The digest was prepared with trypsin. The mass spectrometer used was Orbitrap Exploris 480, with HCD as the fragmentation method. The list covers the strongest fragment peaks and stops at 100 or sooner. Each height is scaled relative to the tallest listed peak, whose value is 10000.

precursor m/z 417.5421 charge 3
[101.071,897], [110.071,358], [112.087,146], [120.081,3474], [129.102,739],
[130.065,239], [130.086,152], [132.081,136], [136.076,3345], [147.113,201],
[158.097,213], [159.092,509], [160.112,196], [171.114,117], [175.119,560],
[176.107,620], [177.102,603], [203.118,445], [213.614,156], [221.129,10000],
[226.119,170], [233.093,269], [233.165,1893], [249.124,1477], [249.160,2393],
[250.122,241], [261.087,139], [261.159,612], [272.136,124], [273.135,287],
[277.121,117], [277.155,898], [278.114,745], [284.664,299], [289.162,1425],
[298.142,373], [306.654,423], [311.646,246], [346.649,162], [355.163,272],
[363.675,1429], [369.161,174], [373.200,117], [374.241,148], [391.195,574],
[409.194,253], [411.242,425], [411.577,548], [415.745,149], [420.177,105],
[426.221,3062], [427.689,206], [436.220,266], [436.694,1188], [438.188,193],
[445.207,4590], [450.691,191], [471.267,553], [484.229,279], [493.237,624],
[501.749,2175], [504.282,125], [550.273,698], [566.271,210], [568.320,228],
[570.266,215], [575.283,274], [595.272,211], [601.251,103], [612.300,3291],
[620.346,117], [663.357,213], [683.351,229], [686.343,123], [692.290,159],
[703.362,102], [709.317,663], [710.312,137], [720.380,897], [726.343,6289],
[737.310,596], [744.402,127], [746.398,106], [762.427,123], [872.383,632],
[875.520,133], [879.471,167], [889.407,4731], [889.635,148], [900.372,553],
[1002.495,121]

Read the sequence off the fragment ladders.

With m/z 417.5421 and charge 3+, the precursor has a neutral mass of 1249.604 Da.

The y ions, taken from the C-terminus, build up from water plus a proton (19.018):
y1 175.119: +156.101 = R
y2 289.162: +114.043 = N
y3 426.221: +137.059 = H
y4 612.300: +186.079 = W
y5 726.343: +114.043 = N
y6 889.407: +163.064 = Y
y7 1002.495: +113.088 = L/I
What is left from the last y ion to MH+: 248.12 = a gap that fits F + T (order open)

So far the sequence reads (248.12 Da)LYNWHNR, with masses in place of the unread parts. L stands for leucine or isoleucine, which have the same mass.

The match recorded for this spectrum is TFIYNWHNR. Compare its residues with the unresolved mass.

TF accounts for the 248.12 gap (calc. 248.116).
Calculated mass 1249.599 Da; observed 1249.604 Da.

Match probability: 99%
Ions assigned: 110.071 is Imm-H | 112.087 is Imm-R-NH3 | 120.081 is Imm-F | 136.076 is Imm-Y | 159.092 is Imm-W | 175.119 is y1 | 213.614 is y3^2+ | 221.129 is a2 | 233.165 is internal FI-CO | 249.124 is b2 | 249.160 is internal IY-CO | 261.159 is internal FI | 272.136 is y2-NH3 | 277.155 is internal IY | 278.114 is internal YN | 289.162 is y2 | 298.142 is y4-NH3^2+ | 306.654 is y4^2+ | 355.163 is y5-NH3^2+ | 363.675 is y5^2+ | 391.195 is internal IYN | 409.194 is y3-NH3 | 426.221 is y3 | 436.694 is y6-NH3^2+ | 438.188 is internal NWH | 445.207 is y6^2+ | 493.237 is y7-NH3^2+ | 501.749 is y7^2+ | 575.283 is y8^2+ | 595.272 is y4-NH3 | 601.251 is internal YNWH | 612.300 is y4 | 709.317 is y5-NH3 | 726.343 is y5 | 872.383 is y6-NH3 | 889.407 is y6 | 1002.495 is y7